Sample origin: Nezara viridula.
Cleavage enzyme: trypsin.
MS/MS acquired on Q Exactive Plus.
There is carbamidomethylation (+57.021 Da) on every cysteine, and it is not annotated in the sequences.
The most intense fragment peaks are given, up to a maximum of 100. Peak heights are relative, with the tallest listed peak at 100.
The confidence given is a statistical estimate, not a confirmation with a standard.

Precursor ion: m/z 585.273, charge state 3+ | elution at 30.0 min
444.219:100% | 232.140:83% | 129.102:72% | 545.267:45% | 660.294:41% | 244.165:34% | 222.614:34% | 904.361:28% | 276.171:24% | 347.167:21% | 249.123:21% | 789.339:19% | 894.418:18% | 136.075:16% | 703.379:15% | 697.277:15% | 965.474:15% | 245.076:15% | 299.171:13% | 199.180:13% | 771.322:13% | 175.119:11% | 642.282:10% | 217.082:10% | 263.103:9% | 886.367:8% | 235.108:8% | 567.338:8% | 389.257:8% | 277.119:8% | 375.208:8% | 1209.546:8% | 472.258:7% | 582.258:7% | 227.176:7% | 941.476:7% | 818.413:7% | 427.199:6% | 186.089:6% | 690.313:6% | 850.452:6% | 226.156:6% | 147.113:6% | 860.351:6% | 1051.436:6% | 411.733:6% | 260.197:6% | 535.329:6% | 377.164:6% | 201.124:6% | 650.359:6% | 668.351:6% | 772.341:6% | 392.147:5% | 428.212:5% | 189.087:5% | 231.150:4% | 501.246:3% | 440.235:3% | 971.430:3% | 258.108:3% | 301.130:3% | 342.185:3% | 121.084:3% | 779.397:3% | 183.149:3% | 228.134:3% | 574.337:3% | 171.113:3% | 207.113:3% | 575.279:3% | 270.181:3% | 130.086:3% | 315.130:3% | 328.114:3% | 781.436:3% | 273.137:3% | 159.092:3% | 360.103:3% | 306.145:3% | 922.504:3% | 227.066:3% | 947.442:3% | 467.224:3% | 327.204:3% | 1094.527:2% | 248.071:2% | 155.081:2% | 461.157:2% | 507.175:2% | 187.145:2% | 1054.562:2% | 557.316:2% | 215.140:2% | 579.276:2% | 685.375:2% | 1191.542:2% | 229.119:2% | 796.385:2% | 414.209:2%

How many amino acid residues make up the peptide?
Its length is 15 residues.

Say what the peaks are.
175.119 = y1 +R; 232.140 = y2 +G; 347.167 = y3 +D; 444.219 = y4 +P; 222.614 = y4^2; 545.267 = y5 +T; 273.137 = y5^2; 660.294 = y6 +D; 789.339 = y7 +E; 904.361 = y8 +D; 1051.436 = y9 +F; 276.171 = b2 +FK; 389.257 = b3 +L; 574.337 = b5 +GQ; 703.379 = b6 +E; 850.452 = b7 +F; 965.474 = b8 +D; 1094.527 = b9 +E; 1209.546 = b10 +D; 427.199 = y4-NH3; 642.282 = y6-H2O; 771.322 = y7-H2O; 557.316 = b5-NH3; 685.375 = b6-H2O; 1191.542 = b10-H2O; 579.276 = p-H2O^3; 171.113 = int(LG); 186.089 = int(GQ); 189.087 = int(DT-CO); 217.082 = int(DT); 227.066 = int(DE-H2O); 235.108 = int(FD-CO); 245.076 = int(DE); 249.123 = int(EF-CO); 258.108 = int(QE); 263.103 = int(FD); 277.119 = int(EF); 299.171 = int(LGQ); 315.130 = int(GQE); 360.103 = int(DED); 392.147 = int(EFD); 428.212 = int(LGQE); 507.175 = int(FDED)

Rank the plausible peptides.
{"FKLGQEFDEDTPDGR": "almost certain, 98%"}